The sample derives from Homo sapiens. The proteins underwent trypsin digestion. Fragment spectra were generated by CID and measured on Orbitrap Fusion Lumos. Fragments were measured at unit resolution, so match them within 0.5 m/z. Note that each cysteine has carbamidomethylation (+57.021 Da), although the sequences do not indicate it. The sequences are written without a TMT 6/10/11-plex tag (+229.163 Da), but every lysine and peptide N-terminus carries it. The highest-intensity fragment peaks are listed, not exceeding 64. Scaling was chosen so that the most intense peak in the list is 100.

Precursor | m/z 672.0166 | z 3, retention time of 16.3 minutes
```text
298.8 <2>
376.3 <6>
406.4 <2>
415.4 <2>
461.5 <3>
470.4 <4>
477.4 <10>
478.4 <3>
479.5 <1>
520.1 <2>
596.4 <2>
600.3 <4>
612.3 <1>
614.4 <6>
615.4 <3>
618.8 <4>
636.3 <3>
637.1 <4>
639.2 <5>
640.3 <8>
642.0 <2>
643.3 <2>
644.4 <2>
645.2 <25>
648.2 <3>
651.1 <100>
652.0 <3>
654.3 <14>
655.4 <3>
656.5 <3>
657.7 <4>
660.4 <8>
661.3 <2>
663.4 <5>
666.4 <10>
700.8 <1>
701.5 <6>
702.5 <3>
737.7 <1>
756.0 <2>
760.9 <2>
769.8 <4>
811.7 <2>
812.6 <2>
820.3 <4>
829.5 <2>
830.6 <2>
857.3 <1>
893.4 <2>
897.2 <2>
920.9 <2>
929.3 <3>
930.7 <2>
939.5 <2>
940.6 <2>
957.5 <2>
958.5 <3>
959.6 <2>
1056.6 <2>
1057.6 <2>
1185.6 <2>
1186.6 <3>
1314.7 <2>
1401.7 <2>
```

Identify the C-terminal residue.
That is lysine (K).

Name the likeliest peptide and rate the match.
YM(ox)QSTTVEQSHTK (99%)

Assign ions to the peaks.
y(1) 376.3 | y(2) 477.4 | y(3) 614.4 | y(4) 701.5 | y(6) 958.5 | b(7) 1056.6 | b(8) 1185.6 | b(3)-NH3 651.1 | a(3) 640.3 | precursor-H2O+++ 666.4 | y(2) M+1 478.4 | y(3) M+1 615.4 | b(3)-NH3 M+1 652.0 | y(4) M+1 702.5 | y(6) M+1 959.6

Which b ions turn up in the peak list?
b7 and b8.

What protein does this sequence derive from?
Semaphorin-4D (SEMA4D, Q92854), residues 342 to 354.